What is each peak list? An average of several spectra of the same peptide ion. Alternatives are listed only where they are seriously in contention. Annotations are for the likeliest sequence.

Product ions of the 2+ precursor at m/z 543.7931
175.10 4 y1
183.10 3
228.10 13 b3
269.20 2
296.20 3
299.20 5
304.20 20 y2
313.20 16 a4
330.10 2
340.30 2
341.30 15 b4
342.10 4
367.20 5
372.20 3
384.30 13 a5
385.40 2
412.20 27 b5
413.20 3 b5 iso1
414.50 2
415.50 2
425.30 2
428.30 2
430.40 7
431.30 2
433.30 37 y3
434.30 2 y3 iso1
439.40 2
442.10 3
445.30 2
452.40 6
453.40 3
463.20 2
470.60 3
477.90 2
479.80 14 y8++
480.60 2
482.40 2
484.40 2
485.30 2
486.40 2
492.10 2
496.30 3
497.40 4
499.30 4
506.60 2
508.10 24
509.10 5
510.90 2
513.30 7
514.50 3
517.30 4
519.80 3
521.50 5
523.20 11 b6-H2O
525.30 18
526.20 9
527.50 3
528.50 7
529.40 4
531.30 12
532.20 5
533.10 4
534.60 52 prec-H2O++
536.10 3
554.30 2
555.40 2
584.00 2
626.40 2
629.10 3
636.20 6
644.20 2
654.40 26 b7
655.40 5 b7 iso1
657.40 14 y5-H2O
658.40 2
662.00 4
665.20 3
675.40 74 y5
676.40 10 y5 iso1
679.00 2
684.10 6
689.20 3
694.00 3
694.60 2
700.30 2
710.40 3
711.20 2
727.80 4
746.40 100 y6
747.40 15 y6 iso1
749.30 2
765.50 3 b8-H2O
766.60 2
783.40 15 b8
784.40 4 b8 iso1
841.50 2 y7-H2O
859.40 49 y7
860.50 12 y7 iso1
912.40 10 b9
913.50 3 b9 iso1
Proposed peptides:
1. AGVLAELEER: secure
Mods: none
Calculated mass: 1085.5717 Da
Bond coverage: 7 of 9
Protein match: Myosin type-2 heavy chain 1 (myo2, Q9USI6)
Residues: 744-753

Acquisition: Species sampled: Schizosaccharomyces pombe. Fragmented using CID. Expect fragment mass errors of up to 0.5 m/z.